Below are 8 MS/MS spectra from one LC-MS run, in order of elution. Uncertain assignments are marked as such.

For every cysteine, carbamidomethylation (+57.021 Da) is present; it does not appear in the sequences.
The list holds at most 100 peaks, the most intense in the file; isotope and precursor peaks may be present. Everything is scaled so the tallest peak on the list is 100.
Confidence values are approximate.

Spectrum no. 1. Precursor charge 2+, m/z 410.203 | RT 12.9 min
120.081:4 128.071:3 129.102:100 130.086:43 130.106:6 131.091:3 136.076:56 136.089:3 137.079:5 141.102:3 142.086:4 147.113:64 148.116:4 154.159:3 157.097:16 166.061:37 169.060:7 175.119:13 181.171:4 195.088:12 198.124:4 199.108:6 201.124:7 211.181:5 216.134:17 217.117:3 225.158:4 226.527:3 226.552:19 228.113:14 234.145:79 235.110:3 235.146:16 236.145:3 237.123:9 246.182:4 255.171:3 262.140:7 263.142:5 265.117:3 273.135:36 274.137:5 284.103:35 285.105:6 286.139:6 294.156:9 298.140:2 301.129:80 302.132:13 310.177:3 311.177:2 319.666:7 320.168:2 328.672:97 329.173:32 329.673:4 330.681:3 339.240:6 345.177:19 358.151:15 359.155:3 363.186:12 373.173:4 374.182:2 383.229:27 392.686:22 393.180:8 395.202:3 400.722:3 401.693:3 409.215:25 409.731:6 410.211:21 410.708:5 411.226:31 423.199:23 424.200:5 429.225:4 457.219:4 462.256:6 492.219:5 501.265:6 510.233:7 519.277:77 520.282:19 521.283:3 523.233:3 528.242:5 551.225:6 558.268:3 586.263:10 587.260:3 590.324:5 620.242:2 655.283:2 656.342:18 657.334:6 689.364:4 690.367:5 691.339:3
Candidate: YHGVESK [0.99]
Bonds covered: 6 of 6
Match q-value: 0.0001
Taxon: Fervidobacterium pennivorans
Peak annotations: 147.113 -> y1 +K; 234.145 -> y2 +S; 363.186 -> y3 +E; 462.256 -> y4 +V; 519.277 -> y5 +G; 656.342 -> y6 +H; 328.672 -> y6^2; 301.129 -> b2 +YH; 358.151 -> b3 +G; 457.219 -> b4 +V; 586.263 -> b5 +E; 129.102 -> y1-18; 130.086 -> y1-17; 216.134 -> y2-18; 217.117 -> y2-17; 345.177 -> y3-18; 501.265 -> y5-18; 319.666 -> y6-18^2; 655.283 -> b6-18; 273.135 -> a2; 429.225 -> a4; 558.268 -> a5; 401.693 -> p-17^2; 157.097 -> GV internal; 195.088 -> HG internal; 286.139 -> GVE internal; 294.156 -> HGV internal; 373.173 -> GVES internal; 423.199 -> HGVE internal; 136.076 -> Y immonium; 130.106 -> y1-18+i; 131.091 -> y1-17+i; 137.079 -> Y immonium+i; 148.116 -> y1+i; 235.146 -> y2+i; 274.137 -> a2+i; 302.132 -> b2+i; 320.168 -> y6-18^2+i; 329.173 -> y6^2+i; 329.673 -> y6^2+2i; 359.155 -> b3+i; 424.200 -> HGVE internal+i; 520.282 -> y5+i; 521.283 -> y5+2i

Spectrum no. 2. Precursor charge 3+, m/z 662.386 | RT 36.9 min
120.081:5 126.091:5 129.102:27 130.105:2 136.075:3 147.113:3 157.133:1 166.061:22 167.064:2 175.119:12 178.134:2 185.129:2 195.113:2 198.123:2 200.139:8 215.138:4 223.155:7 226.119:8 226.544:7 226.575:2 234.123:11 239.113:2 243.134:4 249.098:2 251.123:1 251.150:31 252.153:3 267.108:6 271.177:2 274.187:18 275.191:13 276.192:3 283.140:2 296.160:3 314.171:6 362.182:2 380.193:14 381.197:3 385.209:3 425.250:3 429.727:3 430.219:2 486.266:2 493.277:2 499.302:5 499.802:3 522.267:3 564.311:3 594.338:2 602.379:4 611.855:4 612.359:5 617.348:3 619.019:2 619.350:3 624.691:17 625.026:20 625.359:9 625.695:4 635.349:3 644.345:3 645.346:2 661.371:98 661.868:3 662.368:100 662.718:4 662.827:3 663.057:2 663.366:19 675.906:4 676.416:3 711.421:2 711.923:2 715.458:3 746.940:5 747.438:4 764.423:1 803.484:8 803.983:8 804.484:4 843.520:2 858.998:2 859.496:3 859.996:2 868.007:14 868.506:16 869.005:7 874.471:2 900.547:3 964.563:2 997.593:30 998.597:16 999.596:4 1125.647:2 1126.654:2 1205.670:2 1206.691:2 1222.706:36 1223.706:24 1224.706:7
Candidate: IHELAAKPQPGQIWIKR [0.99]
Bonds covered: 14 of 16
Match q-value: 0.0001
Taxon: Fervidobacterium pennivorans
Peak annotations: 175.119 -> y1 +R; 602.379 -> y4 +WIK; 715.458 -> y5 +I; 843.520 -> y6 +Q; 900.547 -> y7 +G; 997.593 -> y8 +P; 499.302 -> y8^2; 1125.647 -> y9 +Q; 1222.706 -> y10 +P; 611.855 -> y10^2; 675.906 -> y11^2 +K; 711.421 -> y12^2 +A; 746.940 -> y13^2 +A; 803.484 -> y14^2 +L; 868.007 -> y15^2 +E; 624.691 -> y16^3 +H; 251.150 -> b2 +IH; 380.193 -> b3 +E; 493.277 -> b4 +L; 564.311 -> b5 +A; 635.349 -> b6 +A; 200.139 -> y3-17^2; 1205.670 -> y10-17; 858.998 -> y15-18^2; 859.496 -> y15-17^2; 362.182 -> b3-18; 617.348 -> b6-18; 486.266 -> b9-17^2; 223.155 -> a2; 157.133 -> LA-28 internal; 185.129 -> LA internal; 198.123 -> PQ-28 internal; 215.138 -> EL-28 internal; 226.119 -> PQ internal; 239.113 -> HE-28 internal; 243.134 -> EL internal; 249.098 -> HE-18 internal; 267.108 -> HE internal; 271.177 -> AAK internal; 283.140 -> QPG internal; 296.160 -> ELA-18 internal; 314.171 -> ELA internal; 385.209 -> ELAA internal; 425.250 -> AKPQ internal; 252.153 -> b2+i; 381.197 -> b3+i; 499.802 -> y8^2+i; 612.359 -> y10^2+i; 625.026 -> y16^3+i; 625.359 -> y16^3+2i; 625.695 -> y16^3+3i; 711.923 -> y12^2+i; 747.438 -> y13^2+i; 803.983 -> y14^2+i; 804.484 -> y14^2+2i; 859.996 -> y15-17^2+i; 868.506 -> y15^2+i; 869.005 -> y15^2+2i; 998.597 -> y8+i; 999.596 -> y8+2i; 1126.654 -> y9+i; 1223.706 -> y10+i; 1224.706 -> y10+2i

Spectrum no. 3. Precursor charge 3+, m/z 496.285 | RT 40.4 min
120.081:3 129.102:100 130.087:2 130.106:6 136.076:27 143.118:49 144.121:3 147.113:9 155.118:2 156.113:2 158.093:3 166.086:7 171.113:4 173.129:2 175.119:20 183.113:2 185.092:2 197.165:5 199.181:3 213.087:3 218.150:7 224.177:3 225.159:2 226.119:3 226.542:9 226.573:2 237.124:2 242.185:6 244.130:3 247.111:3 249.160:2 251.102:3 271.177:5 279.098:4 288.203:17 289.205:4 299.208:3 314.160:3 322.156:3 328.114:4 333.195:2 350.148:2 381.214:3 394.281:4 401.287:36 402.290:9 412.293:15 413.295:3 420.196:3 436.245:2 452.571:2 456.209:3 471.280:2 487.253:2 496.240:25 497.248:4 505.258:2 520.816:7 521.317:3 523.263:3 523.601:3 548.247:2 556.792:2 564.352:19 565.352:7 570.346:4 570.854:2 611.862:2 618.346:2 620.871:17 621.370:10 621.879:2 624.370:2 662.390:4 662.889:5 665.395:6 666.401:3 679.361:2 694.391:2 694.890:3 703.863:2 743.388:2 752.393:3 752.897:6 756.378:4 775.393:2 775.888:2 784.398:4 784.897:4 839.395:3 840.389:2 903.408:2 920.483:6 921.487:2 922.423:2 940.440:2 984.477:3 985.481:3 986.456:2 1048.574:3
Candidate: VM(ox)TVVGTRPEIIR [0.99]
Bonds covered: 8 of 12
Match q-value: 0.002
Taxon: Fervidobacterium pennivorans
Peak annotations: 175.119 -> y1 +R; 288.203 -> y2 +I; 401.287 -> y3 +I; 471.280 -> y8^2; 520.816 -> y9^2 +V; 570.346 -> y10^2 +V; 620.871 -> y11^2 +T; 694.391 -> y12^2 +M(ox); 247.111 -> b2 +VM(ox); 158.093 -> y1-17; 271.177 -> y2-17; 611.862 -> y11-18^2; 662.390 -> y12-64^2; 183.113 -> b2-64; 289.205 -> y2+i; 402.290 -> y3+i; 521.317 -> y9^2+i; 570.854 -> y10^2+i; 621.370 -> y11^2+i; 662.889 -> y12-64^2+i; 694.890 -> y12^2+i

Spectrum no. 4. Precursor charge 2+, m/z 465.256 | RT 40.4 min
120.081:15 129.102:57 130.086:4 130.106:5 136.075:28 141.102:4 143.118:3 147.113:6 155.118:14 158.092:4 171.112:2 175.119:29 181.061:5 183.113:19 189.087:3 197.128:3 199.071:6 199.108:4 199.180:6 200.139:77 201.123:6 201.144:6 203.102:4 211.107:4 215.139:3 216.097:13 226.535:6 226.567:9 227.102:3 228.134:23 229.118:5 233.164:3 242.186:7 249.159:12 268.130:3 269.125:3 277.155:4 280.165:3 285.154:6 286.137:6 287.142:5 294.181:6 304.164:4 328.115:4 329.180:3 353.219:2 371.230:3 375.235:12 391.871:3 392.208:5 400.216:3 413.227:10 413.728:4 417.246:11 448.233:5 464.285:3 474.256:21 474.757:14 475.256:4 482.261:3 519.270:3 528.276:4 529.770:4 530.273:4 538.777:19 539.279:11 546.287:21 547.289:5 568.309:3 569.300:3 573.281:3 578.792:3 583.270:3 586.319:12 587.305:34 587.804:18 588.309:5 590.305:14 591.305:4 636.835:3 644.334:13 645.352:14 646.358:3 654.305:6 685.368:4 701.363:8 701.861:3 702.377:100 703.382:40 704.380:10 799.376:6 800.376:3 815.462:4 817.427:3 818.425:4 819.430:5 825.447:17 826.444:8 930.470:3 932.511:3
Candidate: NLGVEIER [0.99]
Bonds covered: 7 of 7
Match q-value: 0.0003
Taxon: Fervidobacterium pennivorans
Peak annotations: 175.119 -> y1 +R; 304.164 -> y2 +E; 417.246 -> y3 +I; 546.287 -> y4 +E; 645.352 -> y5 +V; 702.377 -> y6 +G; 815.462 -> y7 +L; 228.134 -> b2 +NL; 285.154 -> b3 +G; 158.092 -> y1-17; 400.216 -> y3-17; 528.276 -> y4-18; 211.107 -> b2-17; 268.130 -> b3-17; 200.139 -> a2; 286.137 -> GVE internal; 201.144 -> a2+i; 547.289 -> y4+i; 646.358 -> y5+i; 703.382 -> y6+i; 704.380 -> y6+2i

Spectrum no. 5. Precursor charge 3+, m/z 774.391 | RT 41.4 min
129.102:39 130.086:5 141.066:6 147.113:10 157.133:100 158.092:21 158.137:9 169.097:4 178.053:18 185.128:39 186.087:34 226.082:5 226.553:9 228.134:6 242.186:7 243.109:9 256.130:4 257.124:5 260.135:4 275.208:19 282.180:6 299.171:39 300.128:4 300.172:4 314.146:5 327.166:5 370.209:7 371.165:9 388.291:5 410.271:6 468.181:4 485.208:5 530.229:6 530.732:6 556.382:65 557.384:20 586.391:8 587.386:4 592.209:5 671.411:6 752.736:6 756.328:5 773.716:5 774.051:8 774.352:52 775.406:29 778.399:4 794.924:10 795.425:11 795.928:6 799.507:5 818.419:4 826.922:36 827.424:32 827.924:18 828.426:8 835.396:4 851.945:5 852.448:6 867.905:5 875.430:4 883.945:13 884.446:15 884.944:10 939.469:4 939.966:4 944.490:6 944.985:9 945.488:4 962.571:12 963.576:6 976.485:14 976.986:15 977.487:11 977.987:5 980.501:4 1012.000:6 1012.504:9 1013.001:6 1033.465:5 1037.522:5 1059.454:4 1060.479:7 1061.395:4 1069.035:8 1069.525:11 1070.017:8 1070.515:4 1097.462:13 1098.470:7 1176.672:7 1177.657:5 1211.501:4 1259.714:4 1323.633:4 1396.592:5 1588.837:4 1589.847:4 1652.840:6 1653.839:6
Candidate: AINAGQNPTMM(ox)DVYKDPALKK [0.60]; alternatively AINAGQNPTM(ox)MDVYKDPALKK [0.35]
Positional isomers that this scan does not fully resolve.
Taxon: Fervidobacterium pennivorans
Peak annotations under the best match: 147.113 -> y1 +K; 275.208 -> y2 +K; 388.291 -> y3 +L; 556.382 -> y5 +PA; 671.411 -> y6 +D; 799.507 -> y7 +K; 962.571 -> y8 +Y; 1176.672 -> y10 +DV; 778.399 -> y13^2 +TMM(ox); 1652.840 -> y14 +P; 826.922 -> y14^2; 883.945 -> y15^2 +N; 976.485 -> y17^2 +GQ; 1012.000 -> y18^2 +A; 1069.035 -> y19^2 +N; 185.128 -> b2 +AI; 299.171 -> b3 +N; 370.209 -> b4 +A; 129.102 -> y1-18; 130.086 -> y1-17; 1588.837 -> y14-64; 794.924 -> y14-64^2; 851.945 -> y15-64^2; 875.430 -> y15-17^2; 939.469 -> y16-17^2; 944.490 -> y17-64^2; 157.133 -> a2; 158.092 -> NA-28 internal; 169.097 -> PA internal; 186.087 -> NA internal; 228.134 -> IN internal; 242.186 -> LK internal; 243.109 -> QN internal; 257.124 -> AGQ internal; 282.180 -> PAL internal; 300.128 -> GQN internal; 371.165 -> NAGQ internal; 592.209 -> PTMM(ox)D internal; 158.137 -> a2+i; 300.172 -> b3+i; 557.384 -> y5+i; 795.425 -> y14-64^2+i; 795.928 -> y14-64^2+2i; 827.424 -> y14^2+i; 827.924 -> y14^2+2i; 828.426 -> y14^2+3i; 852.448 -> y15-64^2+i; 884.446 -> y15^2+i; 884.944 -> y15^2+2i; 939.966 -> y16-17^2+i; 944.985 -> y17-64^2+i; 945.488 -> y17-64^2+2i; 963.576 -> y8+i; 976.986 -> y17^2+i; 977.487 -> y17^2+2i; 977.987 -> y17^2+3i; 1012.504 -> y18^2+i; 1013.001 -> y18^2+2i; 1589.847 -> y14-64+i; 1653.839 -> y14+i

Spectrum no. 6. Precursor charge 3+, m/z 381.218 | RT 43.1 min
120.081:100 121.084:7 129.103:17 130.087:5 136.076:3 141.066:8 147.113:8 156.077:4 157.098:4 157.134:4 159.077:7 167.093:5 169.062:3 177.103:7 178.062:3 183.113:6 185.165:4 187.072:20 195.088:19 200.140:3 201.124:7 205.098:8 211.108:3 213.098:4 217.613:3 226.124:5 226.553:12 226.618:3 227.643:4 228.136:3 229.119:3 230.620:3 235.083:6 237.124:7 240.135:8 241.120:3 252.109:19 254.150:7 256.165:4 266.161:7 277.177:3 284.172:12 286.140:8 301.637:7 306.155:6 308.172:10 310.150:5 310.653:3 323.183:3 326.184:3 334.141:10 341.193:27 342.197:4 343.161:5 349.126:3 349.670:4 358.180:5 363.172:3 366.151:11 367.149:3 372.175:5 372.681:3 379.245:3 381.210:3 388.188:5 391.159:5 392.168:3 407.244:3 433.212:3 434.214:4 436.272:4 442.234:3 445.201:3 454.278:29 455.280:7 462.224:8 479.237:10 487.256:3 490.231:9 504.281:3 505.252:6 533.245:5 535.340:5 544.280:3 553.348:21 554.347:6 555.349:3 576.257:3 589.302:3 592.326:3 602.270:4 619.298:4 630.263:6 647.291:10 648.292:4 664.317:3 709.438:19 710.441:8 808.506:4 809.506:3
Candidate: FGEVGVVIGHK [0.99]
Bonds covered: 9 of 10
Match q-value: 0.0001
Taxon: Fervidobacterium pennivorans
Peak annotations: 147.113 -> y1 +K; 284.172 -> y2 +H; 341.193 -> y3 +G; 454.278 -> y4 +I; 227.643 -> y4^2; 553.348 -> y5 +V; 277.177 -> y5^2; 709.438 -> y7 +GV; 808.506 -> y8 +V; 205.098 -> b2 +FG; 334.141 -> b3 +E; 433.212 -> b4 +V; 490.231 -> b5 +G; 589.302 -> b6 +V; 129.103 -> y1-18; 130.087 -> y1-17; 266.161 -> y2-18; 323.183 -> y3-18; 177.103 -> a2; 256.165 -> VGV internal; 286.140 -> GEV internal; 308.172 -> IGH internal; 343.161 -> GEVG internal; 407.244 -> VIGH internal; 120.081 -> F immonium; 121.084 -> F immonium+i; 342.197 -> y3+i; 455.280 -> y4+i; 554.347 -> y5+i; 555.349 -> y5+2i; 710.441 -> y7+i; 809.506 -> y8+i

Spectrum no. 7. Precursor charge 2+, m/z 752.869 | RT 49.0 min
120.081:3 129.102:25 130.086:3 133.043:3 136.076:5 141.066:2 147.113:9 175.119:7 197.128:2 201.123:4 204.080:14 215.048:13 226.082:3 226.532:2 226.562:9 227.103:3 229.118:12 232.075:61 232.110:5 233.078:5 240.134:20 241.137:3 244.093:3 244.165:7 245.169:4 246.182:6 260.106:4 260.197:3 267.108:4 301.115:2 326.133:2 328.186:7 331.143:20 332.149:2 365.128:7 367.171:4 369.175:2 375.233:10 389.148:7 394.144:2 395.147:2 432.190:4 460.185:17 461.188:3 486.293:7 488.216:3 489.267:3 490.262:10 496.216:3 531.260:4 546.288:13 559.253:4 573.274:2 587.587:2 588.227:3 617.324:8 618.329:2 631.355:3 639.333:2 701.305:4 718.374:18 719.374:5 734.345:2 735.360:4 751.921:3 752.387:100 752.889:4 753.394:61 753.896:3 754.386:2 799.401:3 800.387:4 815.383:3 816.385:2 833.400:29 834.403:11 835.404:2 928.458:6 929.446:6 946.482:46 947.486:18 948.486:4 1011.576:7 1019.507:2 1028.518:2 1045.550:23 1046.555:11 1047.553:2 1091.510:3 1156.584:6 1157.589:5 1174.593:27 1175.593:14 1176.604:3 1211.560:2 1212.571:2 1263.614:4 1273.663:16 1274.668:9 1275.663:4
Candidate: ACVEVLDTAGNEVK [0.99]
Bonds covered: 11 of 13
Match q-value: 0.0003
Taxon: Fervidobacterium pennivorans
Peak annotations: 147.113 -> y1 +K; 246.182 -> y2 +V; 489.267 -> y4 +NE; 546.288 -> y5 +G; 617.324 -> y6 +A; 718.374 -> y7 +T; 833.400 -> y8 +D; 946.482 -> y9 +L; 1045.550 -> y10 +V; 1174.593 -> y11 +E; 1273.663 -> y12 +V; 232.075 -> b2 +AC; 331.143 -> b3 +V; 460.185 -> b4 +E; 559.253 -> b5 +V; 129.102 -> y1-18; 130.086 -> y1-17; 815.383 -> y8-18; 1028.518 -> y10-17; 1156.584 -> y11-18; 204.080 -> a2; 432.190 -> a4; 531.260 -> a5; 201.123 -> VE-28 internal; 226.082 -> NE-18 internal; 229.118 -> VE internal; 232.110 -> CV-28 internal; 244.093 -> NE internal; 260.106 -> CV internal; 301.115 -> GNE internal; 328.186 -> VEV internal; 389.148 -> CVE internal; 488.216 -> CVEV internal; 133.043 -> C(cam) immonium; 233.078 -> b2+i; 332.149 -> b3+i; 461.188 -> b4+i; 618.329 -> y6+i; 719.374 -> y7+i; 816.385 -> y8-18+i; 834.403 -> y8+i; 835.404 -> y8+2i; 947.486 -> y9+i; 948.486 -> y9+2i; 1046.555 -> y10+i; 1047.553 -> y10+2i; 1157.589 -> y11-18+i; 1175.593 -> y11+i; 1176.604 -> y11+2i; 1274.668 -> y12+i; 1275.663 -> y12+2i

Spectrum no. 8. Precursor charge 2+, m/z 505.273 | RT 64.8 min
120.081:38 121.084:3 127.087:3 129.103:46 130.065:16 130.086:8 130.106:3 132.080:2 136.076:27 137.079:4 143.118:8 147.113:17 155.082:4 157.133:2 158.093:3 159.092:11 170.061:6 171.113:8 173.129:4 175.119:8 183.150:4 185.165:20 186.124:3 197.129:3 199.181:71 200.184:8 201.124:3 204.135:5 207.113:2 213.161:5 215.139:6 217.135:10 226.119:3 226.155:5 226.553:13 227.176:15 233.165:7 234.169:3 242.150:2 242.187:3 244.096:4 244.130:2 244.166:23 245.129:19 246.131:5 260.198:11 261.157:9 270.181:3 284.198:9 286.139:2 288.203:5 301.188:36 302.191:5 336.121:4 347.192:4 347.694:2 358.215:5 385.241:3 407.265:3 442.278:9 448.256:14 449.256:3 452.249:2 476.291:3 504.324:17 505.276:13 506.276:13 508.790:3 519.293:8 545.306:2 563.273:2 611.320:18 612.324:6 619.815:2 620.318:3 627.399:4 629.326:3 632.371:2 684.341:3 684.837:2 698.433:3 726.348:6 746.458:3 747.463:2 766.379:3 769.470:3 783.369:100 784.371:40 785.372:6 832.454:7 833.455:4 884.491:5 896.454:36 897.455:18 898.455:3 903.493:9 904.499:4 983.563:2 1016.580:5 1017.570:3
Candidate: LLGDYFGPK [0.99]
Bonds covered: 8 of 8
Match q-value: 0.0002
Taxon: Fervidobacterium pennivorans
Peak annotations: 147.113 -> y1 +K; 244.166 -> y2 +P; 301.188 -> y3 +G; 448.256 -> y4 +F; 611.320 -> y5 +Y; 726.348 -> y6 +D; 783.369 -> y7 +G; 896.454 -> y8 +L; 227.176 -> b2 +LL; 284.198 -> b3 +G; 766.379 -> b7; 129.103 -> y1-18; 130.086 -> y1-17; 226.155 -> y2-18; 199.181 -> a2; 505.276 -> p^2; 127.087 -> GP-28 internal; 143.118 -> LG-28 internal; 155.082 -> GP internal; 171.113 -> LG internal; 286.139 -> LGD internal; 336.121 -> GDY internal; 120.081 -> F immonium; 136.076 -> Y immonium; 121.084 -> F immonium+i; 130.106 -> y1-18+i; 137.079 -> Y immonium+i; 200.184 -> a2+i; 302.191 -> y3+i; 449.256 -> y4+i; 612.324 -> y5+i; 784.371 -> y7+i; 785.372 -> y7+2i; 897.455 -> y8+i; 898.455 -> y8+2i
Likely interfering peptide: VLGLILAGGKSDALGK (3+), giving 204.135 -> y2; 213.161 -> b2; 270.181 -> b3; 832.454 -> y9; 903.493 -> y10; 1016.580 -> y11

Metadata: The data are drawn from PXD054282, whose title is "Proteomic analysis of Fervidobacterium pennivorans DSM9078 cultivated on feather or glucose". Material from Fervidobacterium pennivorans DSM 9078 was analysed. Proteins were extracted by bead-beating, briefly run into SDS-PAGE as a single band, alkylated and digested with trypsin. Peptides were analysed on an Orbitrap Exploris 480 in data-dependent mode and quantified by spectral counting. Conditions of this sample: strain: DSM 9078; genome: CP003260. The enzyme used for digestion was trypsin. The peptides were measured on Orbitrap Exploris 480.